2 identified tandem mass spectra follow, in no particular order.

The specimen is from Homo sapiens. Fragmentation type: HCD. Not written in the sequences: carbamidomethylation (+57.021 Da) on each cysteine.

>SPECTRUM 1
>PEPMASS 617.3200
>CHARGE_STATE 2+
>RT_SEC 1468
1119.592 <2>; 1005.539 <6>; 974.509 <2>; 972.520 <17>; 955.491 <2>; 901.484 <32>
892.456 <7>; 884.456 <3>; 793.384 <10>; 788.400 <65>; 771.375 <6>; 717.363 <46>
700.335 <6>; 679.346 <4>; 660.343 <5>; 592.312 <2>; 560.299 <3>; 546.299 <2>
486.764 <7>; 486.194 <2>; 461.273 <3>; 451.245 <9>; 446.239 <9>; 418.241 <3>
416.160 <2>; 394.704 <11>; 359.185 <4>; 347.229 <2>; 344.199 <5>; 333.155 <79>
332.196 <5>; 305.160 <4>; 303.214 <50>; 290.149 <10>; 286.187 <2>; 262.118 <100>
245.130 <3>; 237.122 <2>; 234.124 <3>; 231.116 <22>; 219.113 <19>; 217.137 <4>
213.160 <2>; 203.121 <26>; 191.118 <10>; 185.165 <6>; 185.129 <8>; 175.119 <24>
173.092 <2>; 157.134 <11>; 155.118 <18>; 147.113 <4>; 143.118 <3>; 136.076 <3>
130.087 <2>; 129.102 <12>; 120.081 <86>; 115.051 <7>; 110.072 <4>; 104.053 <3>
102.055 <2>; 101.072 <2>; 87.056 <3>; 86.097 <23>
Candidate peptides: {"(+43.01)-AFALAGNQDKR": "confident, 99%"}
Formula: C52H84N18O17 | Calculated monoisotopic mass: 1232.6262 Da | Precursor error: -0.6 ppm | Bond coverage: 10 of 10
What each peak is: 86.10: imm L/I | 87.06: a(1) | 101.07: imm Q | 115.05: b(1) | 120.08: imm F | 157.13: internal AL-CO | 175.12: y(1) | 185.13: internal AL | 191.12: internal FA-CO | 219.11: internal FA | 234.12: a(2) | 262.12: b(2) | 286.19: y(2)-NH3 | 303.21: y(2) | 305.16: a(3) | 332.20: internal FAL | 333.16: b(3) | 359.19: y(6)++ | 394.70: y(7)++ | 418.24: y(3) | 446.24: b(4) | 451.25: y(8)++ | 486.76: y(9)++ | 546.30: y(4) | 560.30: y(10)++ | 660.34: y(5) | 700.34: y(6)-NH3 | 717.36: y(6) | 771.38: y(7)-NH3 | 788.40: y(7) | 884.46: y(8)-NH3 | 901.48: y(8) | 955.49: y(9)-NH3 | 972.52: y(9) | 1119.59: y(10)

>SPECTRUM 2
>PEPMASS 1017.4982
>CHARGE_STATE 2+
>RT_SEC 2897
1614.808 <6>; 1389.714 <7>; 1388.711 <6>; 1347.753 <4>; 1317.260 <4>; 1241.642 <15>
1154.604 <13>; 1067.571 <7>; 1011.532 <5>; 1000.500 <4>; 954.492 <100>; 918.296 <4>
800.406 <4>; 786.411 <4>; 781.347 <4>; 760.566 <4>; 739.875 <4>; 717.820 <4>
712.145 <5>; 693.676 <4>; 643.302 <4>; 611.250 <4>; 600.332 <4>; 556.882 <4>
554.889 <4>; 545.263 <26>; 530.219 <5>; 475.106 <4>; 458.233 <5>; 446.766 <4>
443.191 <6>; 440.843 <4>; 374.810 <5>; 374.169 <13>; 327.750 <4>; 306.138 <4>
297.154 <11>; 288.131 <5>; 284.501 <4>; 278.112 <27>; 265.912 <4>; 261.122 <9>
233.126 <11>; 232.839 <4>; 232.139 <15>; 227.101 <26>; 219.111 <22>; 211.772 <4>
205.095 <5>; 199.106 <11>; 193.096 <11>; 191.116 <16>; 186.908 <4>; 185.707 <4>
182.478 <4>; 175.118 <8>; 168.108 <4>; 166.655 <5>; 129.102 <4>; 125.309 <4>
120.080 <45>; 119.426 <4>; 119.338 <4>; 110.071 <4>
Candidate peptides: {"FASNPEFSSIPAQISPEGR": "confident, 99%"}
Formula: C90H136N24O30 | Calculated monoisotopic mass: 2032.9854 Da | Precursor error: -1.8 ppm | Bond coverage: 13 of 18
What each peak is: 120.08: imm F | 175.12: y(1) | 191.12: a(2) | 199.11: internal PE-CO | 219.11: b(2) | 227.10: internal PE | 232.14: y(2) | 288.13: b(3)-H2O | 297.15: internal PAQ | 306.14: b(3) | 374.17: internal PEF | 458.23: y(4) | 545.26: y(5) | 786.41: y(7) | 954.49: y(9) | 1067.57: y(10) | 1154.60: y(11) | 1241.64: y(12) | 1388.71: y(13) | 1389.71: y(13) M+1 | 1614.81: y(15)